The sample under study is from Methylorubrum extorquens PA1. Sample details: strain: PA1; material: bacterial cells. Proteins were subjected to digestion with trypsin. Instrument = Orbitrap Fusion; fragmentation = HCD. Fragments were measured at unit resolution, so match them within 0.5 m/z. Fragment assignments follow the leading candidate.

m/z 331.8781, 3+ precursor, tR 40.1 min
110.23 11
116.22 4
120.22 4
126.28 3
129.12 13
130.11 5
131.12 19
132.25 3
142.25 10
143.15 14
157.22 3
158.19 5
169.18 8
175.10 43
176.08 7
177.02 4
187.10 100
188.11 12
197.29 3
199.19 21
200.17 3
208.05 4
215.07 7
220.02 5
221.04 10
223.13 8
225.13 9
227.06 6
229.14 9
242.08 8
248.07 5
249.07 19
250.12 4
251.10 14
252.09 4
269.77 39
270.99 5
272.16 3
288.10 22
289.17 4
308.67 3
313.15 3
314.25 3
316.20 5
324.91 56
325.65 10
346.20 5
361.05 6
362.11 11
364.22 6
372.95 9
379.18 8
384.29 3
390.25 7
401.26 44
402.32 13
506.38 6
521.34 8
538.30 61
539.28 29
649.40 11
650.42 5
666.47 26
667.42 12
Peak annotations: 187.10 [a2]; 538.30 [y4]; 401.26 [y3]; 175.10 [y1]; 269.77 [y4(2+)]; 539.28 [y4 M+1]; 666.47 [y5]; 288.10 [y2]; 402.32 [y3 M+1]; 667.42 [y5 M+1]; 649.40 [y5-NH3]; 229.14 [b4(2+)]; 521.34 [y4-NH3]; 215.07 [b2]; 390.25 [y6(2+)]; 650.42 [y5-NH3 M+1]; 384.29 [y3-NH3]
Shortlist:
1. TLIQHLIR: 99%
PTMs: none
Molecular formula: C45H80N14O11
Monoisotopic mass: 992.6131 Da
Mass error: -0.6 ppm
Backbone bonds with an ion: 6 of 7
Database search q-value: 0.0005
Protein: Glutamine-dependent NAD(+) synthetase (nadE, A0AAX3WF61)